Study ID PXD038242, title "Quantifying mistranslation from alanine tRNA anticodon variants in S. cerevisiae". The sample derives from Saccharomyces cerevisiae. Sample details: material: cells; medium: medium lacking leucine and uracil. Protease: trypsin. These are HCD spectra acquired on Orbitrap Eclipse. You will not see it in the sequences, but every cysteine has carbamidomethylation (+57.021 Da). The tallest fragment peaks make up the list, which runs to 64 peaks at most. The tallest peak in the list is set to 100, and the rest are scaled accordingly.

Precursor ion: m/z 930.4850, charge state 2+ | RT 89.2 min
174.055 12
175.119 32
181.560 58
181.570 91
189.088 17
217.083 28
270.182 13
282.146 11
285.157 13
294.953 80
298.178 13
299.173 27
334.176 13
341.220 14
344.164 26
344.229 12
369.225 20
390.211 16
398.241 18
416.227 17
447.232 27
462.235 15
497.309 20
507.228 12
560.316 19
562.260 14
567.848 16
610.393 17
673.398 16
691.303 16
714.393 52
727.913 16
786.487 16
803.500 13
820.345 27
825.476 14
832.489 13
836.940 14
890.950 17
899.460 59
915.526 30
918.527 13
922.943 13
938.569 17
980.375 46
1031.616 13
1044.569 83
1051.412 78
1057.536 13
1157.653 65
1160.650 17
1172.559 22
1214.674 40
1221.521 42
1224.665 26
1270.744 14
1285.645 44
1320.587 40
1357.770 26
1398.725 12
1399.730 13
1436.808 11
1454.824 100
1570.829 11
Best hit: QGLYIIDLDDPFTPPR
Confidence in the match: probable
Also possible: none
Monoisotopic mass: 1858.9465 Da
Matched intensity: 15%
Bonds covered: 8 of 15
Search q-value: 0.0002
From protein: Maintenance of telomere capping protein 5 (MTC5, Q03897)
Organism: Saccharomyces cerevisiae
Residues whose order the peaks leave open: Q1-L3, L8-D10, P11-T13
Peak assignments:
ion	m/z
y6	714.393
y11	1285.645
y1	175.119
b3	299.173
y10	1172.559
y3	369.225
b4	462.235
y9	1057.536
y12 isotope	1399.730
y12	1398.725
b3-NH3	282.146